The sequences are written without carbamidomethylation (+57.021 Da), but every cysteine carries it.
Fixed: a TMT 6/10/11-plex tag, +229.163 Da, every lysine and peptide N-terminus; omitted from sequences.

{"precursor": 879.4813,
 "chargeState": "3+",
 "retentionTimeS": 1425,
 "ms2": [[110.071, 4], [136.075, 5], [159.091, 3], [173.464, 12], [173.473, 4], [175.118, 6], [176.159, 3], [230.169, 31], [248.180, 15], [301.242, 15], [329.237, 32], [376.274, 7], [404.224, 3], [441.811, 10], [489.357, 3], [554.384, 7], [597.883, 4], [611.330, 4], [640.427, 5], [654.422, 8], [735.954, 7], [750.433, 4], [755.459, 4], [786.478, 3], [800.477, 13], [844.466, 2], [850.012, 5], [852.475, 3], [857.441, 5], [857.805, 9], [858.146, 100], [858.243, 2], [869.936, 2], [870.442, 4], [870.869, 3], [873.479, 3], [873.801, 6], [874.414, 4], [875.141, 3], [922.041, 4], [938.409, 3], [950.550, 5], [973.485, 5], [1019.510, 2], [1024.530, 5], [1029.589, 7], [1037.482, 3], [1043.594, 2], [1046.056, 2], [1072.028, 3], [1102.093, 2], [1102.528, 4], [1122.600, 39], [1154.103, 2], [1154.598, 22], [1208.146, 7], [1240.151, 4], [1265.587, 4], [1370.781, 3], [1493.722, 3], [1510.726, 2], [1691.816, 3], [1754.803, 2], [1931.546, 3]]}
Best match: VPVKPTGGLYEVGSGWM(ox)GATR (0.99)
Modified residues: oxidation on M17; Molecular formula: C113[13C]8H192N28[15N]2O33S; Calculated mass: 2635.4198 Da; Matched intensity: 70%; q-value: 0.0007; Source protein: Peroxisomal hydratase-dehydrogenase-epimerase (CTHT_0039010, G0S3V4); Organism: Chaetomium thermophilum; Measured neutral mass: 2635.422 Da
Marked peaks: 136.075 = imm(Y); 159.091 = imm(W); 175.118 = y1; 230.169 = intact tag; 301.242 = a1; 329.237 = b1; 404.224 = y4; 441.811 = b4²⁺; 554.384 = int(PVK); 597.883 = b8²⁺; 654.422 = b9²⁺; 735.954 = b10²⁺; 800.477 = b11²⁺; 850.012 = b12²⁺; 858.146 = precursor-CH4SO³⁺; 873.479 = precursor-H2O³⁺; 873.801 = precursor-NH3³⁺; 874.414 = y9-CH4SO; 922.041 = b14²⁺; 938.409 = y9; 950.550 = b15²⁺; 973.485 = y10-CH4SO; 1037.482 = y10; 1043.594 = b16²⁺; 1102.528 = y11-CH4SO; 1122.600 = y20-CH4SO²⁺; 1154.598 = y20²⁺; 1265.587 = y12-CH4SO; 1754.803 = y17

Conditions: Sampled organism(s): Thermochaetoides thermophila. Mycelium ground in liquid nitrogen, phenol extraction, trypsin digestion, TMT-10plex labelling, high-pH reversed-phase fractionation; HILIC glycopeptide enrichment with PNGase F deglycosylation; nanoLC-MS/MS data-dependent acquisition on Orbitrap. The sample: strain: CGMCC 3.17990; material: mycelium; medium: CCM medium; time: 3 days growth; temperature: 30, 50 and 55 °C mixed in one TMT set; fraction: 9. The digesting enzyme was trypsin. Instrument and fragmentation method: Q Exactive Plus, HCD.